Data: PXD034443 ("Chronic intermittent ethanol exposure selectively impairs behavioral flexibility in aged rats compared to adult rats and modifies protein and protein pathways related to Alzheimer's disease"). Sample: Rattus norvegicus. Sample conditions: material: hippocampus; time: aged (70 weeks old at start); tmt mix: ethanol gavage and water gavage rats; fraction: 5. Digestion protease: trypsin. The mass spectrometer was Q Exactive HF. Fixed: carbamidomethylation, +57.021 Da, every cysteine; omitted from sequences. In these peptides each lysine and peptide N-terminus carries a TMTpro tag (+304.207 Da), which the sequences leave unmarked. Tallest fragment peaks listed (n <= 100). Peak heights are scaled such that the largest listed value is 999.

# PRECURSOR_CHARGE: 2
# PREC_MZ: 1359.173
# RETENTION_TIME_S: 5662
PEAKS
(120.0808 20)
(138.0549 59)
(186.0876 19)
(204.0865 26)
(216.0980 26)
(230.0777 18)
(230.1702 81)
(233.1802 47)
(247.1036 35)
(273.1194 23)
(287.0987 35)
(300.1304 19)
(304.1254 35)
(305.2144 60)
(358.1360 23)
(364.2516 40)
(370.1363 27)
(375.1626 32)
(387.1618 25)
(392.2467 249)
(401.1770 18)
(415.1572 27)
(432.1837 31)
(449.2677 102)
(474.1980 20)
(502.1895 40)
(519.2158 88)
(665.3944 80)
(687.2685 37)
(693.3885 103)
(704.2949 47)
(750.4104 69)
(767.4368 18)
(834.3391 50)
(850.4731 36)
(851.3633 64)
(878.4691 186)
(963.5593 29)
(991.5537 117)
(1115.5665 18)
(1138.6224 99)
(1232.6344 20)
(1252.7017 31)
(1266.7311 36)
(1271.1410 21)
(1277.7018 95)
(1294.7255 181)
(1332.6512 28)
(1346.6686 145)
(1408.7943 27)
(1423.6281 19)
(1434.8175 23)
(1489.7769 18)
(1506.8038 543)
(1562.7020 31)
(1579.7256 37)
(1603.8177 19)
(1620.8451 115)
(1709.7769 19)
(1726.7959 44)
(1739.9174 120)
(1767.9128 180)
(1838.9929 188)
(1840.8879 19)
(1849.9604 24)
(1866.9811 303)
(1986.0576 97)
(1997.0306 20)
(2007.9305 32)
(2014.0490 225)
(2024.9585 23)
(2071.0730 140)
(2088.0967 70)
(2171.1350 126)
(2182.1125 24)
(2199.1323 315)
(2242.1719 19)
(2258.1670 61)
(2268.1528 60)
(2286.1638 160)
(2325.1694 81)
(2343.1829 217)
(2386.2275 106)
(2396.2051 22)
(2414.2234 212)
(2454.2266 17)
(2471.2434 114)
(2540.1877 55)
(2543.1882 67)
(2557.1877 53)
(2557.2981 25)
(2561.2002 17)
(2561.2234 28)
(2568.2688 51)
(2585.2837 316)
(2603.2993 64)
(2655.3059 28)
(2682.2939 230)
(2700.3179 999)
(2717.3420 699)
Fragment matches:
247.1036 y(2) +NN
304.1254 y(3) +G
375.1626 y(4) +A
432.1837 y(5) +G
519.2158 y(6) +S
704.2949 y(8) +GQ
851.3633 y(9) +F
1423.6281 y(14)
1579.7256 y(15) +R
1726.7959 y(16) +F
2024.9585 y(19) +GQI
392.2467 b(1) +S
449.2677 b(2) +G
693.3885 b(4) +PF
750.4104 b(5) +G
878.4691 b(6) +Q
991.5537 b(7) +I
1138.6224 b(8) +F
1294.7255 b(9) +R
1506.8038 b(11) +PD
1620.8451 b(12) +N
1767.9128 b(13) +F
1866.9811 b(14) +V
2014.0490 b(15) +F
2071.0730 b(16) +G
2199.1323 b(17) +Q
2286.1638 b(18) +S
2343.1829 b(19) +G
2414.2234 b(20) +A
2471.2434 b(21) +G
2585.2837 b(22) +N
230.0777 y(2)-NH3
287.0987 y(3)-NH3
358.1360 y(4)-NH3
415.1572 y(5)-NH3
502.1895 y(6)-NH3
687.2685 y(8)-NH3
834.3391 y(9)-NH3
1562.7020 y(15)-NH3
1709.7769 y(16)-NH3
2007.9305 y(19)-NH3
1277.7018 b(9)-NH3
1489.7769 b(11)-NH3
1603.8177 b(12)-NH3
1849.9604 b(14)-NH3
1997.0306 b(15)-NH3
2182.1125 b(17)-NH3
2268.1528 b(18)-H2O
2325.1694 b(19)-H2O
2396.2051 b(20)-H2O
2454.2266 b(21)-NH3
2568.2688 b(22)-NH3
364.2516 a(1)
665.3944 a(4)
850.4731 a(6)
963.5593 a(7)
1266.7311 a(9)
1739.9174 a(13)
1838.9929 a(14)
1986.0576 a(15)
2171.1350 a(17)
2258.1670 a(18)
2386.2275 a(20)
2557.2981 a(22)
2717.3420 precursor
186.0876 int GQ
216.0980 int QS
273.1194 int GQS
300.1304 int GAGN
474.1980 int PDNF
120.0808 immonium F
305.2144 whole tag
Candidate sequences:
#1 SGPFGQIFRPDNFVFGQSGAGNN	0.99
Mods: only the fixed ones
Monoisotopic mass: 2716.3319 Da
Cleavage: one end was not made by the enzyme